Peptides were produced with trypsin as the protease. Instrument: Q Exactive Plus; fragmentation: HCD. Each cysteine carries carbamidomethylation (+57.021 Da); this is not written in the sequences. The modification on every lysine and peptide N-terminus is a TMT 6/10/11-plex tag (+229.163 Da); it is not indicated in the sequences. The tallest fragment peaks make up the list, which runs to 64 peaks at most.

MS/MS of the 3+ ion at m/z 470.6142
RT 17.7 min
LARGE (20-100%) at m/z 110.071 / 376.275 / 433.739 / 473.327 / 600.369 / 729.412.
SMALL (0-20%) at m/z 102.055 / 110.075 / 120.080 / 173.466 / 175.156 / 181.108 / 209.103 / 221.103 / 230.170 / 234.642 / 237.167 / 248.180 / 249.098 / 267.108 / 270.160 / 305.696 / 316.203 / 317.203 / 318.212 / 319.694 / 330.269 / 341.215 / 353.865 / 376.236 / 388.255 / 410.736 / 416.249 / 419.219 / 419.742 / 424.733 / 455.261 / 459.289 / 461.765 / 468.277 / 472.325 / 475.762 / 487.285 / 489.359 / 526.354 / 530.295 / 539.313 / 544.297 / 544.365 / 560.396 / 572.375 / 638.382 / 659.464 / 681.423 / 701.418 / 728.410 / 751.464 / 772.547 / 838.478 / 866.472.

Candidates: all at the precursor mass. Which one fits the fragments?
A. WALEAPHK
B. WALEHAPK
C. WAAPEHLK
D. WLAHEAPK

Result: B, WALEHAPK. Totals of matched b and y ions: 8 for A, 12 for B, 4 for C and 8 for D.

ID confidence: 99%
Peak annotations:
mz,ion
102.055,imm. E
110.071,imm. H
181.108,int. HA-28
209.103,int. HA
230.170,whole tag
237.167,y2^2+
249.098,int. EH-18
267.108,int. EH
341.215,y4^2+
376.275,y1
388.255,a1
416.249,b1
424.733,b5-18^2+
433.739,b5^2+
459.289,a2
473.327,y2
487.285,b2
526.354,y3-18
544.365,y3
572.375,a3
600.369,b3
681.423,y4
701.418,a4
729.412,b4
838.478,a5
866.472,b5